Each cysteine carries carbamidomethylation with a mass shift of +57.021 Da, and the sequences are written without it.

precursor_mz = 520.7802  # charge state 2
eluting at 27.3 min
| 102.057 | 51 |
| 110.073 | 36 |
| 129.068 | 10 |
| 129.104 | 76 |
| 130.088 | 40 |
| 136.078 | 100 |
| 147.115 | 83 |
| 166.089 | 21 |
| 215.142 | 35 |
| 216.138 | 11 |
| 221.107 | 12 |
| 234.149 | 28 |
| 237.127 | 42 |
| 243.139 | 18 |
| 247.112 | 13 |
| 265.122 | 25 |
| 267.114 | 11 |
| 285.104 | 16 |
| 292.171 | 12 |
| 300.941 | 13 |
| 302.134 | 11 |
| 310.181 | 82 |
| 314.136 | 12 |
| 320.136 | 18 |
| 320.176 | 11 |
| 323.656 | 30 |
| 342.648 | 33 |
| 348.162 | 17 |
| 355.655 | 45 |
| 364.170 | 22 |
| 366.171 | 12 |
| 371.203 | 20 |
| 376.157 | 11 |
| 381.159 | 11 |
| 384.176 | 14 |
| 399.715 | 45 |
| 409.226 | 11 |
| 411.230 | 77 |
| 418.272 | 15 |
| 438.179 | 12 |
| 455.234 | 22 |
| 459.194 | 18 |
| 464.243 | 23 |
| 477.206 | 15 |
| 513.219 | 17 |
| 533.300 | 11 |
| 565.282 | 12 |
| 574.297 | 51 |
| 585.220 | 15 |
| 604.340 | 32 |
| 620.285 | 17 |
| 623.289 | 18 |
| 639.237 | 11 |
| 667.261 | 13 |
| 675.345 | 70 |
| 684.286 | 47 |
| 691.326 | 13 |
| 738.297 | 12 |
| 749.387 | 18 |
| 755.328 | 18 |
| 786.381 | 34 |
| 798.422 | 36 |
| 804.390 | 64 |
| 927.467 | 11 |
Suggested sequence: LEGHADLASK (99%)
Theoretical neutral mass: 1039.5298 Da | Mass error: +15.4 ppm | Matched intensity: 35% | Observed mass: 1039.546 Da
Assignments: E immonium 102.057, H immonium 110.073, y1-H2O 129.104, y1-NH3 130.088, y1 147.115, a2 215.142, y2-H2O 216.138, y2 234.149, b2 243.139, y7++ 371.203, internal GHAD 381.159, y8++ 399.715, y4 418.272, y9-H2O++ 455.234, y9++ 464.243, y5 533.300, y6 604.340, b6 623.289, y8 798.422, y9 927.467

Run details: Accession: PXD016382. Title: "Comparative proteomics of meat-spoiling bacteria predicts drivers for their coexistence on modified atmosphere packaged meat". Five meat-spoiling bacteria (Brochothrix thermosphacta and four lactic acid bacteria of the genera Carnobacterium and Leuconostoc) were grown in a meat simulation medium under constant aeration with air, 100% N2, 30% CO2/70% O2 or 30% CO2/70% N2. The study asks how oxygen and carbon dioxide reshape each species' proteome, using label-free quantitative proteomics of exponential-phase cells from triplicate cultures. Protease: trypsin. Instrument: Q Exactive HF-X; fragmentation: HCD.